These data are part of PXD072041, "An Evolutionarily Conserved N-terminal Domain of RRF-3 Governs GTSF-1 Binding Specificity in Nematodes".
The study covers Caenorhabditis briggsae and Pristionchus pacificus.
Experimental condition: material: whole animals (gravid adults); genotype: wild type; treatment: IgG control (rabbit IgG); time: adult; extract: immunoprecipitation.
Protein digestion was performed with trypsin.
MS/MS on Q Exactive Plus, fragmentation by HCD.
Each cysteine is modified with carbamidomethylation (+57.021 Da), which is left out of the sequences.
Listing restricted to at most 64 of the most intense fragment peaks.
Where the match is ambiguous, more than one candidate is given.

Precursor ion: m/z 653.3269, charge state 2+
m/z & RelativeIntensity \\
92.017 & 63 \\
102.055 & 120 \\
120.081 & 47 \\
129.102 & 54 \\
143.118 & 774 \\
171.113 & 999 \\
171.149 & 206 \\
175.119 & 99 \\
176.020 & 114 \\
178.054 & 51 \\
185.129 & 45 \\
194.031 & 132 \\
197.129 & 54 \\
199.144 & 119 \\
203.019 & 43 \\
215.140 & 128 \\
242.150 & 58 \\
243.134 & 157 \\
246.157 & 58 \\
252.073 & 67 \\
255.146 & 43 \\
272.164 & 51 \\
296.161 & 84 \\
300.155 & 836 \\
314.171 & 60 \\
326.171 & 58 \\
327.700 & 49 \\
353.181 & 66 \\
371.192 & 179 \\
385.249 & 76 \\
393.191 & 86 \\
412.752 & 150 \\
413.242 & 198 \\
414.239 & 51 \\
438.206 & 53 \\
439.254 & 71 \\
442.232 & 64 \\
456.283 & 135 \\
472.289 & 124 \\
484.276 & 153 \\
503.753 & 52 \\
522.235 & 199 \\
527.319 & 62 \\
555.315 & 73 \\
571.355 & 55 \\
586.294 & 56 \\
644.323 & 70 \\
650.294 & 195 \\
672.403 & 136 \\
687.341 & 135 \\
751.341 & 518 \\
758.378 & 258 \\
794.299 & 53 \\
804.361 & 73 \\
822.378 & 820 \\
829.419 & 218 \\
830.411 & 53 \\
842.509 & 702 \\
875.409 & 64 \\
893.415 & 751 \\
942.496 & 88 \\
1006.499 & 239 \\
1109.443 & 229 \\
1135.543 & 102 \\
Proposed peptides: {"GIELAATQEM[Oxidation]AR": "firm, 99%"}
Mods: oxidation on M10
Formula: C53H92N16O20S
Error: -0.2 ppm
Bonds covered: 10 of 11
Residues the ladder does not order: G1-I2
Fragment ions:
imm E: 102.055
a2: 143.118
b2: 171.113
y1: 175.119
int LA: 185.129
int IE-CO: 215.140
int IE: 243.134
y2: 246.157
a3: 272.164
int ELA-H2O: 296.161
b3: 300.155
int ELA: 314.171
y3: 393.191
b4: 413.242
y8-H2O 2+: 438.206
a5: 456.283
b5: 484.276
y9 2+: 503.753
y4: 522.235
a6: 527.319
b6: 555.315
y5-CH4SO: 586.294
p-H2O 2+: 644.323
y5: 650.294
y6-CH4SO: 687.341
y6: 751.341
y7-CH4SO: 758.378
y7-H2O: 804.361
y7: 822.378
y8-CH4SO: 829.419
y8-H2O: 875.409
y8: 893.415
y9-CH4SO: 942.496
y9: 1006.499
y10: 1135.543